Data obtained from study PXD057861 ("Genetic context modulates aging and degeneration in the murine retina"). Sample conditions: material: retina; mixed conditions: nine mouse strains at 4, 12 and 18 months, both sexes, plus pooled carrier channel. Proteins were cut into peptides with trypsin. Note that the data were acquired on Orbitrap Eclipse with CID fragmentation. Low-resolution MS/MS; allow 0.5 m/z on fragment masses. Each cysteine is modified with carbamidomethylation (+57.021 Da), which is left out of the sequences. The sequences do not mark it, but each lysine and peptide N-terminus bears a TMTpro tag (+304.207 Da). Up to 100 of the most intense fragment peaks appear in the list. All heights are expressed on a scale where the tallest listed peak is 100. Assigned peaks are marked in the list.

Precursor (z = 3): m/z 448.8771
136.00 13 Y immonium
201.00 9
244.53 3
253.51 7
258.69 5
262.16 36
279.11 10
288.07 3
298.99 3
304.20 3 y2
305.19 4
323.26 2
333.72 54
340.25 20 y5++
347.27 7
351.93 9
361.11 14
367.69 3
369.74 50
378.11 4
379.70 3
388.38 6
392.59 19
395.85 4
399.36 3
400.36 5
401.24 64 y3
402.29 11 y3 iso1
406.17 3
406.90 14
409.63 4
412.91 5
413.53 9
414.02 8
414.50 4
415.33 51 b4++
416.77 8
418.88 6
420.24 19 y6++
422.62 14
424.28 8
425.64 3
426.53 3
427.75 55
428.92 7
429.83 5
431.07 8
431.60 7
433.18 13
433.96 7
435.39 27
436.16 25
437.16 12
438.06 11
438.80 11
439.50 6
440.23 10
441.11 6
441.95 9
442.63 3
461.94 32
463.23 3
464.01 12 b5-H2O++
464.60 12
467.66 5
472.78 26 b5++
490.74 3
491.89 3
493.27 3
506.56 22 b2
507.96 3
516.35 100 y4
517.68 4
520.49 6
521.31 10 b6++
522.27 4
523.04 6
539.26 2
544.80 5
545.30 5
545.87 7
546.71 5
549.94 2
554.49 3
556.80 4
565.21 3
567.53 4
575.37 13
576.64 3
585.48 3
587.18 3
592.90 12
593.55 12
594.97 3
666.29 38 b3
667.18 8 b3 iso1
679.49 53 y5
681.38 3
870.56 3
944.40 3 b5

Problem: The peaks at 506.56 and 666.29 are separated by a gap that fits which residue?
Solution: The interval measures 159.73 and matches cysteine (C) with carbamidomethylation, residue mass 160.03.

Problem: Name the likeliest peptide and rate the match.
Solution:
  SNCYDPER (99%)

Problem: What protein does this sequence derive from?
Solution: Clathrin heavy chain 1 (Cltc, Q68FD5), residues 751 to 758 (shared; other genes: 1).

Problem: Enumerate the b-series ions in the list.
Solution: b2, b3, b4, b5 and b6.

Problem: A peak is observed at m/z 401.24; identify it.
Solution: m/z 401.24 is due to y3, that is, the last 3 residues (PER), charge 1+.

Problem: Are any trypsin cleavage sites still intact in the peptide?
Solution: Count: 0.